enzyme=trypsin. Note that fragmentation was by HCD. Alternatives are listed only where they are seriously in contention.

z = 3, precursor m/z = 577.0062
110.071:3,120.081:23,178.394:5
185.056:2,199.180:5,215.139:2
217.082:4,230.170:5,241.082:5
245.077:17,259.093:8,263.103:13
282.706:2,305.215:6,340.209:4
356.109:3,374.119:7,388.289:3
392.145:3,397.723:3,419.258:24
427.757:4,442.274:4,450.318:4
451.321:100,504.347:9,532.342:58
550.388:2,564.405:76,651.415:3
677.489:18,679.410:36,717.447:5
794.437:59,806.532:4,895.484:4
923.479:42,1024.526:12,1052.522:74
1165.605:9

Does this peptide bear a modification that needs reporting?
Yep: a TMTpro tag on the N-terminus and a TMTpro tag on K9.

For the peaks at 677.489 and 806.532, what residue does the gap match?
The step is 129.043; glutamate (E) has residue mass 129.043 and matches it.

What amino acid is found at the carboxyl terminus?
K, lysine.

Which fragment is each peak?
  120.081 imm F
  217.082 DE-CO internal
  241.082 EE-H2O internal
  245.077 DE internal
  259.093 EE internal
  263.103 FD internal
  282.706 y2++
  305.215 tag ion
  356.109 DEE-H2O internal
  374.119 DEE internal
  392.145 FDE internal
  419.258 b1
  451.321 y1
  504.347 a2
  532.342 b2
  564.405 y2
  651.415 a3
  677.489 y3
  679.410 b3
  794.437 b4
  806.532 y4
  895.484 a5
  923.479 b5
  1024.526 a6
  1052.522 b6
  1165.605 b7

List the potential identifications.
[+304.2071]-NIFDEELLK[+304.2071]
Match confidence: very strong
Next best: n/a

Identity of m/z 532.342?
Peak m/z 532.342 -> b2: the first 2 residues (NI), charge 1+.

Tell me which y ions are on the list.
y1, y2, y3 and y4.

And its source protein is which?
High-affinity glutamine permease (GNP1, P48813), residues 631 to 639.

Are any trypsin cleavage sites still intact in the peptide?
Count: 0.